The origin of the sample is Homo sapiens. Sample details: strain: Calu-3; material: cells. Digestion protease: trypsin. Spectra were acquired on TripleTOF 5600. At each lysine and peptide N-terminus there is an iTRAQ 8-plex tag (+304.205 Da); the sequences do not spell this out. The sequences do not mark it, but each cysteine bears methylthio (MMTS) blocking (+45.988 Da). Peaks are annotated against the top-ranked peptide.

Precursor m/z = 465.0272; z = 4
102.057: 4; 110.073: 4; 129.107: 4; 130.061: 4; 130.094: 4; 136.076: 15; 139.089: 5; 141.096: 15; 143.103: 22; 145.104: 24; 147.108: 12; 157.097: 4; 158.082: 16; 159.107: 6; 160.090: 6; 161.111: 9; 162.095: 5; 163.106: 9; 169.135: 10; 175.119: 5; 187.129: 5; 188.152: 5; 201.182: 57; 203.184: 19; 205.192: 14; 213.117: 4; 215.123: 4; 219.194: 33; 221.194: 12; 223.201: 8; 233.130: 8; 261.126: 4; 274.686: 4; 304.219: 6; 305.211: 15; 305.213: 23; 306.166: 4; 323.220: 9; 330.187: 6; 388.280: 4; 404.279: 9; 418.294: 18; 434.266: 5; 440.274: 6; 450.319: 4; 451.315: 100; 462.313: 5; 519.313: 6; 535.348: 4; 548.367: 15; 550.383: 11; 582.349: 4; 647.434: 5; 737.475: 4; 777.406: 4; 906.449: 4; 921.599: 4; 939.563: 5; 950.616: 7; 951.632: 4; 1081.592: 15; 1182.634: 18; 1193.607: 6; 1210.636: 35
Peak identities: y1 (451.315) | y2 (550.383) | y3 (647.434) | b1 (418.294) | b6 (1081.592) | b7 (1210.636) | b7-17 (1193.607) | a7 (1182.634) | Y immonium (136.076) | whole tag (305.211)
Plausible peptides: {"LYRETNEPVK": 0.90}
PTMs: only the fixed ones | Monoisotopic mass: 1856.0617 Da | Source protein: X-ray repair cross-complementing protein 6 (XRCC6, P12956) | Protein positions: 288-297 | Neutral mass: 1856.080 Da